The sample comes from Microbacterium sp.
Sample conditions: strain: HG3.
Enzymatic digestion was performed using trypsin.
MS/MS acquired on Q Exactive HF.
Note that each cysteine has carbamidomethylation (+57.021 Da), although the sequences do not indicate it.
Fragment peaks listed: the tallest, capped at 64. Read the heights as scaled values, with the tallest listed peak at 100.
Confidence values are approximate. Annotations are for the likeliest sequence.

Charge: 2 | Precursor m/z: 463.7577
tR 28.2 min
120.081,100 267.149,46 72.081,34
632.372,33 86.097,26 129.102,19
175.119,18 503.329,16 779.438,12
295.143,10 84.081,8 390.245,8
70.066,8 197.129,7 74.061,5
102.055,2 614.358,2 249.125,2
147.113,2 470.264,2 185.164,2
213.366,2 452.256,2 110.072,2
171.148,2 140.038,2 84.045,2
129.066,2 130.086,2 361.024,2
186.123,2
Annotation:
| m/z | ion |
|---|---|
| 84.045 | imm E-H2O |
| 84.081 | imm K-NH3 |
| 86.097 | imm L/I |
| 102.055 | imm E |
| 120.081 | imm F |
| 175.119 | y1+ |
| 267.149 | a2+ |
| 295.143 | b2+ |
| 390.245 | y3+ |
| 503.329 | y4+ |
| 614.358 | y5-H2O+ |
| 632.372 | y5+ |
| 779.438 | y6+ |
Candidate: FFEISKR (confidence 99%)
Modifications: none | Elemental formula: C44H67N11O11 | Calculated mass: 925.5022 Da | Precursor error: -1.4 ppm | Explained intensity: 75% | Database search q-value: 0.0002 | Neutral mass: 925.501 Da | Order not fixed by the main ion series: S5-K6